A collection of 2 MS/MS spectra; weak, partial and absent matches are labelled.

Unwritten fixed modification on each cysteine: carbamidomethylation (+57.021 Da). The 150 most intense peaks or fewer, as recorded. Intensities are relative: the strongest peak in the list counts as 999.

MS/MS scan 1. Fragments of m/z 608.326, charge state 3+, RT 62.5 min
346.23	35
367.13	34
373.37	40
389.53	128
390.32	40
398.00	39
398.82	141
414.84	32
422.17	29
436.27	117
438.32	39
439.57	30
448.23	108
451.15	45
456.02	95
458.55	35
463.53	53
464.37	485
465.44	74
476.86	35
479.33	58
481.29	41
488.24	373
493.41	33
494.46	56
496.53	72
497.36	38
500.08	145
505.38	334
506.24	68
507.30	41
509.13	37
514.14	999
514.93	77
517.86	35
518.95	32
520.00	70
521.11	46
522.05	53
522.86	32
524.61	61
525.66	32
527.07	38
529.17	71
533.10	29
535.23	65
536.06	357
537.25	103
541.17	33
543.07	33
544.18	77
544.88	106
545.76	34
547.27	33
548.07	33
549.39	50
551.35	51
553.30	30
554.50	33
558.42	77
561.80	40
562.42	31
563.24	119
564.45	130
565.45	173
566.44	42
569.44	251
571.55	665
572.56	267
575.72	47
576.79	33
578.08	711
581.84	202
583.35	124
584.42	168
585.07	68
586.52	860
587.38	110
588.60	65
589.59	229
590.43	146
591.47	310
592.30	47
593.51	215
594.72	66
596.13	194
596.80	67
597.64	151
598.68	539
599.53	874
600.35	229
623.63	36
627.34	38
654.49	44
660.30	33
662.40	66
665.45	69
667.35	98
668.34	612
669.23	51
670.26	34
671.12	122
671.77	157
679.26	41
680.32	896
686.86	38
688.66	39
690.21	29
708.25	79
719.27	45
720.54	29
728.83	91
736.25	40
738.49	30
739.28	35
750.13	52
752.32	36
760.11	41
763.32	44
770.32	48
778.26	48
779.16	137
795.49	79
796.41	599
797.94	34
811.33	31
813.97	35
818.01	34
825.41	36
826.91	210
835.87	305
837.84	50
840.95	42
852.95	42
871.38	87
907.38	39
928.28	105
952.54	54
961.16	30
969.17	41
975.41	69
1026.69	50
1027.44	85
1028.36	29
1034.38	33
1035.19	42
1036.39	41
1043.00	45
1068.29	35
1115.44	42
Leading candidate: HQSLGGQYGVQGFPTIK[Label:13C(6)], 99%
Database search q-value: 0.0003
Organism: Mus musculus
What each peak is: 514.14 -> b(10)^2, 680.32 -> b(13)^2, 578.08 -> b(11)^2, 668.34 -> y(6), 796.41 -> y(7), 464.37 -> y(4), 835.87 -> b(16)^2, 569.44 -> b(11)-H2O^2, 826.91 -> b(16)-H2O^2, 398.82 -> y(7)^2, 563.24 -> b(6)-NH3, 436.27 -> b(8)^2, 448.23 -> y(8)^2 or b(4)-H2O, 928.28 -> b(9), 728.83 -> b(14)^2, 871.38 -> b(8), 1027.44 -> b(10), 708.25 -> b(7), 465.44 -> y(4) 13C, 952.54 -> y(9), 669.23 -> y(6) 13C, 367.13 -> y(3), 1028.36 -> b(10) 13C

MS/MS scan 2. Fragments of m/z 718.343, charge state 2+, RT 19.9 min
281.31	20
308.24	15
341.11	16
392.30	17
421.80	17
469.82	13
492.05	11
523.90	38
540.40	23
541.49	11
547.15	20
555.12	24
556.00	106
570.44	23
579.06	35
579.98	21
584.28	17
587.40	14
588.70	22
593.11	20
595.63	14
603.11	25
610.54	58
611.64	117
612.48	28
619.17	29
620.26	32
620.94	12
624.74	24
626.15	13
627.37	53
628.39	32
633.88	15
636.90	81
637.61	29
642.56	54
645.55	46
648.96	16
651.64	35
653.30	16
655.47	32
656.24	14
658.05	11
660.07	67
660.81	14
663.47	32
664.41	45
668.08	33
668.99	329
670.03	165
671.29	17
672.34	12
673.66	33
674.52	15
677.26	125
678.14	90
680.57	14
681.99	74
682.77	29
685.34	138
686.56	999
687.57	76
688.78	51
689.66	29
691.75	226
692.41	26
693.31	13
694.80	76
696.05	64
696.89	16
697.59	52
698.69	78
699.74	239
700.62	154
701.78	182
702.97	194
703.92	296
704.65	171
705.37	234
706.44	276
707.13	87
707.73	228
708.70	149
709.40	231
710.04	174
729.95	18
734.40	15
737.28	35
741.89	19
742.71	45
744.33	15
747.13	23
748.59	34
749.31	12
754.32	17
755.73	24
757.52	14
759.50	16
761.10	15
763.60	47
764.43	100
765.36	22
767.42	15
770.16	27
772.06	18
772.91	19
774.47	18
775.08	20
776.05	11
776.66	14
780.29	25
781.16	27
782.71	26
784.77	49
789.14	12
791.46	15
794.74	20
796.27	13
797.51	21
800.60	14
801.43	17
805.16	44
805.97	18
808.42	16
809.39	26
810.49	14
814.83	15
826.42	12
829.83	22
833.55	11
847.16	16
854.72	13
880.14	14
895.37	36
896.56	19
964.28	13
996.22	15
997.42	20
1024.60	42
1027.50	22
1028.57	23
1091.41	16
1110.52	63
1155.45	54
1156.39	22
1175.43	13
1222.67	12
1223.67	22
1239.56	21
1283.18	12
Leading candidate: VPENTM[Oxidation]HAMQQK[Label:13C(6)], 60%; else VPENTMHAM[Oxidation]QQK[Label:13C(6)], 40%
These differ only in where the modification sits.
Organism: Mus musculus
What each peak is, taking the likeliest candidate: 668.99 -> y(11)^2, 709.40 -> precursor-H2O^2, 556.00 -> y(9)^2, 1110.52 -> y(9), 1155.45 -> b(10), 895.37 -> y(7), 540.40 -> y(4), 1027.50 -> b(9), 1156.39 -> b(10) 13C, 1239.56 -> y(10), 896.56 -> y(7) 13C, 541.49 -> y(4) 13C

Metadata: This sample is of Mus musculus origin. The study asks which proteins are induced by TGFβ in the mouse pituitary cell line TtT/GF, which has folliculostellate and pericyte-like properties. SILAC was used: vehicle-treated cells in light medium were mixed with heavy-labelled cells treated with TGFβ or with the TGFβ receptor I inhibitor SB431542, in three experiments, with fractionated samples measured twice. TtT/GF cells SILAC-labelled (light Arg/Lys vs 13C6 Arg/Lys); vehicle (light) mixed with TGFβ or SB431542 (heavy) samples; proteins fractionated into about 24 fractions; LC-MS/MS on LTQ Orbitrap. The proteins underwent trypsin digestion. Mass spectrometer used: LTQ Orbitrap. Fragment masses are of low resolution, good to about 0.5 m/z.